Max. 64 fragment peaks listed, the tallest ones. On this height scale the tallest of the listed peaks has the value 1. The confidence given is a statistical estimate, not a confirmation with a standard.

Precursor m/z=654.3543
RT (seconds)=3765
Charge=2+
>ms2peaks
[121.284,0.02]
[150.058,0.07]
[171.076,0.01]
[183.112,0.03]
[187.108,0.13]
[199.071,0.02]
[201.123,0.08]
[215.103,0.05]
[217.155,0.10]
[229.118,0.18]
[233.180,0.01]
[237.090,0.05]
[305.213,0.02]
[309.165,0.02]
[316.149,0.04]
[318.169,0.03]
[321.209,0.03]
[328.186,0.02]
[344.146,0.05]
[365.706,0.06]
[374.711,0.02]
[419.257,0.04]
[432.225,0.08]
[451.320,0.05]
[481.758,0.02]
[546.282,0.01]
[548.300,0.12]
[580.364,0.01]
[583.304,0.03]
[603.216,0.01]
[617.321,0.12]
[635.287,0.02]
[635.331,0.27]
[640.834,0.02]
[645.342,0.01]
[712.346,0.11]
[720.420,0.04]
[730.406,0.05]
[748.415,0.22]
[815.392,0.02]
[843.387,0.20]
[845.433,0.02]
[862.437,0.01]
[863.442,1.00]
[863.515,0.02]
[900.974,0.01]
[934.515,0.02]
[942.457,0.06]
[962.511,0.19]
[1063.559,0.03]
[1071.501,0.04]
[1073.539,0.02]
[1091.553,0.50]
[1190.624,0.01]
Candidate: (+304.21)-NESIDVEVV (very strong)
Modified residues: a TMTpro tag on the N-terminus; Molecular formula: C50[13C]7H95N11[15N]2O21; Monoisotopic mass: 1306.6941 Da; Precursor mass error: -0.0 ppm; Bonds covered: 8 of 8; Protein match: Protein MON2 homolog (Mon2, Q80TL7); Location: 1517-1525; Precursor neutral mass: 1306.694 Da; Peptide ends: one end was not made by the enzyme; Residues the ladder does not order: none
Fragment assignments: [(217.155, "y2"), (419.257, "b1"), (548.300, "b2"), (635.331, "b3"), (748.415, "b4"), (863.442, "b5"), (962.511, "b6"), (1091.553, "b7"), (1190.624, "b8"), (328.186, "y3-H2O"), (617.321, "b3-H2O"), (730.406, "b4-H2O"), (845.433, "b5-H2O"), (1073.539, "b7-H2O"), (720.420, "a4"), (934.515, "a6"), (1063.559, "a7"), (645.342, "precursor-H2O(2+)"), (183.112, "internal-SI-H2O"), (187.108, "internal-DV-CO"), (201.123, "internal-SI"), (215.103, "internal-DV"), (229.118, "internal-ID"), (316.149, "internal-SID"), (344.146, "internal-DVE"), (305.213, "whole tag")]

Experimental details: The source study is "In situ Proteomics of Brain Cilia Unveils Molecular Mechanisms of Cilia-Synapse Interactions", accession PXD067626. Organism: Mus musculus. Conditions of this sample: extract: streptavidin-enriched biotinylated proteins; fraction: fraction 1. Digestion was done with trypsin. Fragmentation = HCD.